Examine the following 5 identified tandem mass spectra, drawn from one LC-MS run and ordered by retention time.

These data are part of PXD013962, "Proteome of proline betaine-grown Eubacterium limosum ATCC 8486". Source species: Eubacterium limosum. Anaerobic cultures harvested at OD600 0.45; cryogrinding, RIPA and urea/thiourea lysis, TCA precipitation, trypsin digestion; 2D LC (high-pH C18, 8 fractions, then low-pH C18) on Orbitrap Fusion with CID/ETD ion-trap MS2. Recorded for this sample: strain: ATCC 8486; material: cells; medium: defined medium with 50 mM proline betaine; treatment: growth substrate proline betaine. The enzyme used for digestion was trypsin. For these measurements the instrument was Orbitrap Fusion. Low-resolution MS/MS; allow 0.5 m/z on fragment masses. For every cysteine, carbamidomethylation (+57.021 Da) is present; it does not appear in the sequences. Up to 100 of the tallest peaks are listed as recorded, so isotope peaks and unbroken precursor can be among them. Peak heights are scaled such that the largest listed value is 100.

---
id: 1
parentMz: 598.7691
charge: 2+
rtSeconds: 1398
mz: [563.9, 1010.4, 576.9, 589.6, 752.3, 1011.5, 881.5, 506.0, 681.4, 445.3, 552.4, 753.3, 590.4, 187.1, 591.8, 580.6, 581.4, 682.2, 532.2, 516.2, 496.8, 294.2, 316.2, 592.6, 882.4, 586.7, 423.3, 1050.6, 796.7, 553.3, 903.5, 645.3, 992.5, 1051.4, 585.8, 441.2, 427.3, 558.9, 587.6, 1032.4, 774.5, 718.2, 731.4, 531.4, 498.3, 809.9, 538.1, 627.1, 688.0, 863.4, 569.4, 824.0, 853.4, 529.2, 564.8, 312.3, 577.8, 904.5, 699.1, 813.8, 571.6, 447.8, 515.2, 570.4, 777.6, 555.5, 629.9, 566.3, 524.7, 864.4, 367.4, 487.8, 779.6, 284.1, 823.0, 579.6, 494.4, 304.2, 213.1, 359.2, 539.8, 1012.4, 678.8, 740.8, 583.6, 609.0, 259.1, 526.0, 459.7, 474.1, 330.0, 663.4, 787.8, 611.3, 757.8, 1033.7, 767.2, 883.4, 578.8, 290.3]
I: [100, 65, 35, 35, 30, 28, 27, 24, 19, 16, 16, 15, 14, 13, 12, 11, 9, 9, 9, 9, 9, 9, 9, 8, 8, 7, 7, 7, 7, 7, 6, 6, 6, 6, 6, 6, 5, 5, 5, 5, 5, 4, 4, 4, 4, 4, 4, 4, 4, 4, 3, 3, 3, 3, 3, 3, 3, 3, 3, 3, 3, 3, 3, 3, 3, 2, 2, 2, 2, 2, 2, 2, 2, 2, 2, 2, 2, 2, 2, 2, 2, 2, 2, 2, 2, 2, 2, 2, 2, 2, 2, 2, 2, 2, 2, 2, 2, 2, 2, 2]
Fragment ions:
y2	294.2
y3	423.3
y4	552.4
y5	681.4
y6	752.3
y7	881.5
y8	1010.4
y8^2	506.0
b2	187.1
b3	316.2
b4	445.3
b5	516.2
b6	645.3
b7	774.5
b8	903.5
b9	1050.6
y5-H2O	663.4
y7-H2O	863.4
y8-H2O	992.5
y8-H2O^2	496.8
b4-H2O	427.3
b5-H2O	498.3
b9-H2O	1032.4
p-H2O^2	589.6
y4 isotope	553.3
y5 isotope	682.2
y6 isotope	753.3
y7 isotope	882.4
b8 isotope	904.5
y8 isotope	1011.5
b9 isotope	1051.4
Proposed peptides:
#1 SVEEAEEEFK (99%)
Mass error: -0.7 ppm

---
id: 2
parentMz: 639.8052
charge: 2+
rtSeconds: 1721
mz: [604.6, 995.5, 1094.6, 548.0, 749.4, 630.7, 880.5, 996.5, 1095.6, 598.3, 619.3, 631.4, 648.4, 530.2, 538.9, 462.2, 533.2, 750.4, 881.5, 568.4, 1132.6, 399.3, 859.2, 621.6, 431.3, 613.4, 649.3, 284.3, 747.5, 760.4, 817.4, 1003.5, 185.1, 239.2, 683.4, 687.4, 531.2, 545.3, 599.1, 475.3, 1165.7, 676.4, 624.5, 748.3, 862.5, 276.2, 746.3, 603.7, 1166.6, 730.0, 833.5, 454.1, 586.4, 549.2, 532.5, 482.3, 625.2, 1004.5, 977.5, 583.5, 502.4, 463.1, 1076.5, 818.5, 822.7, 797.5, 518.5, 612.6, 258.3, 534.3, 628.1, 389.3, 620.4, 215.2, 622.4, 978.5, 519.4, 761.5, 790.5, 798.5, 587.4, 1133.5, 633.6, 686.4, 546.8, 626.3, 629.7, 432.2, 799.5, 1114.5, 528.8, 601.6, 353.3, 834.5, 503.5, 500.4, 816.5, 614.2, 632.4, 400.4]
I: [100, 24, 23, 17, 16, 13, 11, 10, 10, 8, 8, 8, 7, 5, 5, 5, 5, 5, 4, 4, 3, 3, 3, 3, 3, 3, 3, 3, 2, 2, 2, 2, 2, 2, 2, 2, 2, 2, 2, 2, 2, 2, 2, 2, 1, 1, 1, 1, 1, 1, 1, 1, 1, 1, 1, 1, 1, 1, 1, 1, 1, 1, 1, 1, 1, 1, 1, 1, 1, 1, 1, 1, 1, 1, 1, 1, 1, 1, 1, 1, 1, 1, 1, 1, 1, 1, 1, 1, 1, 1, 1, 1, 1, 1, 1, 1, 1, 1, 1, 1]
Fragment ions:
y3	462.2
y4	533.2
y5	648.4
y6	749.4
y7	880.5
y8	995.5
y9	1094.6
y9^2	548.0
b2	185.1
b3	284.3
b4	399.3
b5	530.2
b8	817.4
b9	1003.5
b10	1132.6
b6-H2O	613.4
p-H2O^2	630.7
b4 isotope	400.4
y3 isotope	463.1
b5 isotope	531.2
y4 isotope	534.3
b6-H2O isotope	614.2
y5 isotope	649.3
y6 isotope	750.4
b8 isotope	818.5
y7 isotope	881.5
y8 isotope	996.5
b9 isotope	1004.5
y9 isotope	1095.6
b10 isotope	1133.5
Proposed peptides:
#1 LAVDMTDAWEK (99%)
Mass error: -0.3 ppm

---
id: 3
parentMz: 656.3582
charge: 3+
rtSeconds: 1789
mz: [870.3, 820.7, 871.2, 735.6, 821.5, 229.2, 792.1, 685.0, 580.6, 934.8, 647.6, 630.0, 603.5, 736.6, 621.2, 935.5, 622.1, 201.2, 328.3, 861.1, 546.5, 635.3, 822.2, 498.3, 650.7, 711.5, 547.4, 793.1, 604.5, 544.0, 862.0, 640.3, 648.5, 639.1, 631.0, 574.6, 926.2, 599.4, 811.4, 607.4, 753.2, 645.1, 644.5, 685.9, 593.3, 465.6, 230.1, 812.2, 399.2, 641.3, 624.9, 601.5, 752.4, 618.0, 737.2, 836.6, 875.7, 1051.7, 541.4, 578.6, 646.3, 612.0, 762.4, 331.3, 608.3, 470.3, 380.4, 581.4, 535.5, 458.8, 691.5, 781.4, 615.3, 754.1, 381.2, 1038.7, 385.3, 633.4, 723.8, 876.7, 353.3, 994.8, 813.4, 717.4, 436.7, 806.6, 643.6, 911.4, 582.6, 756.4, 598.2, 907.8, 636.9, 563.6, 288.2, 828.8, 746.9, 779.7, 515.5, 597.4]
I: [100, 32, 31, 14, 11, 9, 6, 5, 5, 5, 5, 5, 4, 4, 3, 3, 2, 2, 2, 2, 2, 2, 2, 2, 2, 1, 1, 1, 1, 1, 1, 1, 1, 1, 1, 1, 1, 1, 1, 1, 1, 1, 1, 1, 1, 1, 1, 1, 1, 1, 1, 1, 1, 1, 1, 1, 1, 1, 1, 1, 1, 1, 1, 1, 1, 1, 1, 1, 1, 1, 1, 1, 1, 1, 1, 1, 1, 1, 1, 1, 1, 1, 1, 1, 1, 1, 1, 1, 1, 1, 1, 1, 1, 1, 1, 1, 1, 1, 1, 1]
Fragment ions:
y11^2	603.5
y12^2	685.0
y13^2	735.6
y14^2	792.1
y15^2	820.7
y16^2	870.3
y16^3	580.6
y17^2	934.8
b2	229.2
b3	328.3
a2	201.2
Proposed peptides:
#1 VEVGLTYIYGIGRPTSNK (90%)
Mass error: +0.2 ppm; Organism: Eubacterium limosum

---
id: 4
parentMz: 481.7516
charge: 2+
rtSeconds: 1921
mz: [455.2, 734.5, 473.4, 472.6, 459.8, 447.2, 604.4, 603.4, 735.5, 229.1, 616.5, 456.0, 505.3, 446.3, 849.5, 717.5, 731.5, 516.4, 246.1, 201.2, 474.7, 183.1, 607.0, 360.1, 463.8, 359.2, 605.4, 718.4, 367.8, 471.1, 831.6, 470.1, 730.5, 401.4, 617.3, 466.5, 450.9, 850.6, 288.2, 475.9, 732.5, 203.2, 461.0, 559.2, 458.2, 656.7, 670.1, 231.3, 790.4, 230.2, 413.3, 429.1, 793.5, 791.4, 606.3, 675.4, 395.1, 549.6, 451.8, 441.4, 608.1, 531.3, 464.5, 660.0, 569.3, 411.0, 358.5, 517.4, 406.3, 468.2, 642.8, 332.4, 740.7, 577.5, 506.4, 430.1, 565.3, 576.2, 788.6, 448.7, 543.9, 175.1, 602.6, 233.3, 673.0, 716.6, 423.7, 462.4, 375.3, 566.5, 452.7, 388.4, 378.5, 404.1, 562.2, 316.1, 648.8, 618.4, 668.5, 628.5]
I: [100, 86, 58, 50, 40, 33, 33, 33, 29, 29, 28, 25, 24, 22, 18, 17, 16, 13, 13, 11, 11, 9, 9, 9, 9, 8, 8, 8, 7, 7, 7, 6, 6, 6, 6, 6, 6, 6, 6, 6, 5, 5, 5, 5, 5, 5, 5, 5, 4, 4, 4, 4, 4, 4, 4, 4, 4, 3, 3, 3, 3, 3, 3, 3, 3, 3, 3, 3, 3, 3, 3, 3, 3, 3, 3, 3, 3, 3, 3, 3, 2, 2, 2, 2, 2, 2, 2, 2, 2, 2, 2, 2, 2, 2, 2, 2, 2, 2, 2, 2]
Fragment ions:
y1	175.1
y2	288.2
y3	401.4
y4	516.4
y5	603.4
y6	734.5
y7	849.5
b2	229.1
b3	360.1
b4	447.2
b5	562.2
b6	675.4
y6-NH3	717.5
a2	201.2
p-H2O^2	472.6
y4 isotope	517.4
y6-NH3 isotope	718.4
y6 isotope	735.5
y7 isotope	850.6
Proposed peptides:
#1 IDMSDLLR (99%)
Mass error: -1.7 ppm

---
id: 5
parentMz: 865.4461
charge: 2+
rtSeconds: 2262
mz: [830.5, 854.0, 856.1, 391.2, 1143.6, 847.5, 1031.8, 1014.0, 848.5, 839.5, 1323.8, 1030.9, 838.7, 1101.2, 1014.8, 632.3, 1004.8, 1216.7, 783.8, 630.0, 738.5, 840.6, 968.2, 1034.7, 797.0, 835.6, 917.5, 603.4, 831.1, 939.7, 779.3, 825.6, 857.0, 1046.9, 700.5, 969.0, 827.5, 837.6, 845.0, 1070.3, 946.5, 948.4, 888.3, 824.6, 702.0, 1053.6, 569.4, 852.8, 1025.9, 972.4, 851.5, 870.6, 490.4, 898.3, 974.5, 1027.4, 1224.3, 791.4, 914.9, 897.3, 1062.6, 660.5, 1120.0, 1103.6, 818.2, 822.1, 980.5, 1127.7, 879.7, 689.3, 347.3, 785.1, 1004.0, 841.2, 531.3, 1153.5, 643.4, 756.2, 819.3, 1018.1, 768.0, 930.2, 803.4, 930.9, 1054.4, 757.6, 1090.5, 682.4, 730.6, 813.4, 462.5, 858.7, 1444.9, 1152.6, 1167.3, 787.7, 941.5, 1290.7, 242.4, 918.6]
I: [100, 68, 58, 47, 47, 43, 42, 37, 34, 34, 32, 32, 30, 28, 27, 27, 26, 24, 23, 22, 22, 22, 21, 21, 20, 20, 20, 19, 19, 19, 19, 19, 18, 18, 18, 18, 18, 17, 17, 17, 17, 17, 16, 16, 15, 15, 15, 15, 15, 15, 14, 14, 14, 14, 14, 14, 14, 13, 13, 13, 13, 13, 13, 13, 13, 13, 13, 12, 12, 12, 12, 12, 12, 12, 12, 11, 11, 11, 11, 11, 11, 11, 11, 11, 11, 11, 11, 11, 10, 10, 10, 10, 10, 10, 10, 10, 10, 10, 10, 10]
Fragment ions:
y3	347.3
y5	531.3
y6	660.5
y8	917.5
y9	1030.9
y10	1143.6
b7	700.5
b8	813.4
b9	941.5
y6-NH3	643.4
b6-H2O	569.4
b7-H2O	682.4
p-H2O^2	856.1
y8 isotope	918.6
Proposed peptides:
#1 EASEAVLLQEEALAEK (90%)
Mass error: -0.3 ppm